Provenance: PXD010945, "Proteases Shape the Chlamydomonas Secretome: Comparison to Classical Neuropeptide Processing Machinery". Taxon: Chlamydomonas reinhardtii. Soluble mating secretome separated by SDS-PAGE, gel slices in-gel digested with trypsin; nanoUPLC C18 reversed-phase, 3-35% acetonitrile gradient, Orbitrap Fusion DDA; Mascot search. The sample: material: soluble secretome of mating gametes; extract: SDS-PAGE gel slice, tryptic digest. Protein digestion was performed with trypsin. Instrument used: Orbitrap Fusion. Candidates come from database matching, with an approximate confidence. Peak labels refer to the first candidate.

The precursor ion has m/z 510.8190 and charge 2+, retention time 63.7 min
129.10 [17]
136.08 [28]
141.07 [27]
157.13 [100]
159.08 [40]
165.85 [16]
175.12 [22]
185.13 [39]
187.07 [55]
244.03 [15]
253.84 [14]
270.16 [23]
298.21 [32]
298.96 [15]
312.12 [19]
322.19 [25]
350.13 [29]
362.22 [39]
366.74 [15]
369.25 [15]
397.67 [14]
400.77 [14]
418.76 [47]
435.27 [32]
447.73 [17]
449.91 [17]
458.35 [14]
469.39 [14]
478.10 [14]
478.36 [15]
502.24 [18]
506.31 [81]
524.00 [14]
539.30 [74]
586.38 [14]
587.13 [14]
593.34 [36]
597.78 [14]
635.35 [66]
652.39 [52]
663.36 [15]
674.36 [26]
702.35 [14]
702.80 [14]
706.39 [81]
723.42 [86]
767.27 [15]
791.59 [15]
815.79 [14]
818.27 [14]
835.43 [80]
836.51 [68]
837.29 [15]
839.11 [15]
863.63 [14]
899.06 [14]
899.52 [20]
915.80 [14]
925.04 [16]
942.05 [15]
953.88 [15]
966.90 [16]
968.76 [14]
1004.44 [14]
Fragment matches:
175.12: y1
539.30: y4
270.16: y4 2+
652.39: y5
723.42: y6
362.22: y6 2+
836.51: y7
418.76: y7 2+
185.13: b2
298.21: b3
369.25: b4
157.13: a2
322.19: int(AIH)
435.27: int(LAIH)
First choice: AILAIHNLR (very high, 98%)
Modified residues: none
Chemical formula: C46H81N15O11
Calculated mass: 1019.6240 Da
Error: -0.5 ppm
Explained intensity: 36%
Backbone bonds with an ion: 5 of 8
Source protein: Starch synthase catalytic domain-containing protein (CHLRE_04g215150v5, A0A2K3DTR9)
Residues: 249-257
Observed mass: 1019.623 Da